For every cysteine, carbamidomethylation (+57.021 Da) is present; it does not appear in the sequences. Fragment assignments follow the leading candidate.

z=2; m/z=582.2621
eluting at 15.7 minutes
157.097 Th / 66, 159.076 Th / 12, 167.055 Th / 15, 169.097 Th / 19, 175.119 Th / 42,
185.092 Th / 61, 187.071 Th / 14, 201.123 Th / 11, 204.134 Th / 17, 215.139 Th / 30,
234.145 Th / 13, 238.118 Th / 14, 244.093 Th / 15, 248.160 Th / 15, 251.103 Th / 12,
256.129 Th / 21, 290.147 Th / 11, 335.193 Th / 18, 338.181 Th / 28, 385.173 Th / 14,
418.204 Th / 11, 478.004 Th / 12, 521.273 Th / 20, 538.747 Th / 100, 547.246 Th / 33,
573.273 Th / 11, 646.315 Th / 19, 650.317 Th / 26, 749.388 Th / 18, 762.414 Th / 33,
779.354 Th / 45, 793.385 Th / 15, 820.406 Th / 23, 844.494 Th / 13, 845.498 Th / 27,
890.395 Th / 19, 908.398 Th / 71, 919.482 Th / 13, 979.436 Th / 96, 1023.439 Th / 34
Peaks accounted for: 248.160 [y2]; 335.193 [y3]; 521.273 [y4]; 650.317 [y5]; 779.354 [y6]; 908.398 [y7]; 979.436 [y8]; 538.747 [y9++]; 185.092 [b2]; 256.129 [b3]; 385.173 [b4]; 890.395 [y7-H2O]; 238.118 [b3-H2O]; 157.097 [a2]; 169.097 [internal PA]
Putative peptide: SPAEEEWSTK (very strong)
Molecular formula: C50H74N12O20
Calculated mass: 1162.5142 Da
Error: -3.9 ppm
Matched intensity: 56%
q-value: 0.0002
Measured neutral mass: 1162.510 Da
Residues the ladder does not order: T9-K10

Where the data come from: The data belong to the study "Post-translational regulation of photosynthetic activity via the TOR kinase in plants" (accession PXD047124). The sample was taken from Nicotiana benthamiana. Experimental condition: material: leaf; treatment: biotin labelling; time: 2 h; extract: streptavidin enrichment of biotinylated proteins. Digest: trypsin. Instrument: Q Exactive (fragmentation by HCD).